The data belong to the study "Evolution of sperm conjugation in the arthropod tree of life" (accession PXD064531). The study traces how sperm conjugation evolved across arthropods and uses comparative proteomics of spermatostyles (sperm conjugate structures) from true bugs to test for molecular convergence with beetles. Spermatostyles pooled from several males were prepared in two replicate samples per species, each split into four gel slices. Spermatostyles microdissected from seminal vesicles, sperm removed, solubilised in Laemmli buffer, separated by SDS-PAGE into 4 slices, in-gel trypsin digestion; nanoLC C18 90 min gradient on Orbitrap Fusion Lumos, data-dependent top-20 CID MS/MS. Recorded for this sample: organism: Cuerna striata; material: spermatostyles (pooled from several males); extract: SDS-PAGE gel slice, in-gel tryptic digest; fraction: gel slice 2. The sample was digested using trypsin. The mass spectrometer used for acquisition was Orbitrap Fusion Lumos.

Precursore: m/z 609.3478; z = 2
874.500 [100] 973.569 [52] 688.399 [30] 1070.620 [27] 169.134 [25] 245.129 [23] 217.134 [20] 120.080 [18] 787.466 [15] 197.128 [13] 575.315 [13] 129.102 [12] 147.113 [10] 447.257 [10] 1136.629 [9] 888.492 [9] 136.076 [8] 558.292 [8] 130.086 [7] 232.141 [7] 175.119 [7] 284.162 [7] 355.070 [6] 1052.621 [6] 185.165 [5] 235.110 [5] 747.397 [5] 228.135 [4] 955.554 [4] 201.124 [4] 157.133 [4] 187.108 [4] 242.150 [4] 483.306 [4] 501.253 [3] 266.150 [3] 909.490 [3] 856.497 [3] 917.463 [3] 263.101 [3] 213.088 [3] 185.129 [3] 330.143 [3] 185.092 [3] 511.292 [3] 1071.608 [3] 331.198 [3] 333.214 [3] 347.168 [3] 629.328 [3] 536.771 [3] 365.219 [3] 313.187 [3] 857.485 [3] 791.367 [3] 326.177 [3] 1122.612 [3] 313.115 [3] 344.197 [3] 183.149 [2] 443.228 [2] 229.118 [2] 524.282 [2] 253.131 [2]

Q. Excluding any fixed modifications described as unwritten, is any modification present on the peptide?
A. Modifications to report: none.

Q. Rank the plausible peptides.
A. {"FPVSVLQNSVK": 0.99}

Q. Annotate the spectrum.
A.
120.080 → imm(F)
129.102 → y1-H2O
130.086 → y1-NH3
147.113 → y1
169.134 → internal PV-CO
187.108 → internal VS
197.128 → internal PV
217.134 → a2
242.150 → internal LQ
245.129 → b2
266.150 → internal PVS-H2O
284.162 → internal PVS
330.143 → internal QNS
333.214 → y3
344.197 → b3
443.228 → internal LQNS
447.257 → y4
558.292 → y5-NH3
575.315 → y5
688.399 → y6
787.466 → y7
856.497 → y8-H2O
874.500 → y8
955.554 → y9-H2O
973.569 → y9
1070.620 → y10